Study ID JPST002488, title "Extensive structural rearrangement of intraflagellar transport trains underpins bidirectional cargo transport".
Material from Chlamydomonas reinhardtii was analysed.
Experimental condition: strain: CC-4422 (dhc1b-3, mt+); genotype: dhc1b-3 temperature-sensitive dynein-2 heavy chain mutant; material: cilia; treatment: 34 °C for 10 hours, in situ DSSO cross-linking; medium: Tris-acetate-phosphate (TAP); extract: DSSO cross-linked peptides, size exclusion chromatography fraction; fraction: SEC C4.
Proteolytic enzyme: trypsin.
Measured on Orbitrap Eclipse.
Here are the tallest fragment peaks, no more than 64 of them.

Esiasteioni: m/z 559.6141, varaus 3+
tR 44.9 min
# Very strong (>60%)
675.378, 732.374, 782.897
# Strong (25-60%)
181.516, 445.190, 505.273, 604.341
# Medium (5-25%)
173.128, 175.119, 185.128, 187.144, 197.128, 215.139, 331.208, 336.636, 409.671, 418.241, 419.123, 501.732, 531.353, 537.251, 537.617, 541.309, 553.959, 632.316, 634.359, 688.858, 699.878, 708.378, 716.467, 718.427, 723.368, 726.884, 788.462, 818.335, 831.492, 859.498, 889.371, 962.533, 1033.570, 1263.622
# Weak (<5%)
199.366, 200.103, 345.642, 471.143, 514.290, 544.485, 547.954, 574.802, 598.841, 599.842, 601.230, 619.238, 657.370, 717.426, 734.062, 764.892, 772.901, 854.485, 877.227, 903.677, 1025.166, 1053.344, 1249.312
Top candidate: C[+57.0215]EELSAQALAVSSGVR (99%)
Formula: C68H117N21O26S
Calculated mass: 1675.8199 Da
Precursor mass error: +0.3 ppm
Bond coverage: 10 of 15
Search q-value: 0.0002
Species: Chlamydomonas reinhardtii
Order not fixed by the main ion series: C1-E3, L4-S5, A6-Q7, G14-V15
Interpreted peaks: 175.119 y1 | 331.208 y3 | 418.241 y4 | 505.273 y5 | 604.341 y6 | 675.378 y7 | 788.462 y8 | 859.498 y9 | 419.123 b3 | 619.238 b5 | 818.335 b7 | 889.371 b8 | 657.370 y7-H2O | 601.230 b5-H2O
Probable second peptide in the scan: ITSLDDAMDGKGLTIK (3+), giving 215.139 b2 | 531.353 y5 | 716.467 y7 | 831.492 y8 | 962.533 y9 | 1033.570 y10 | 1263.622 y12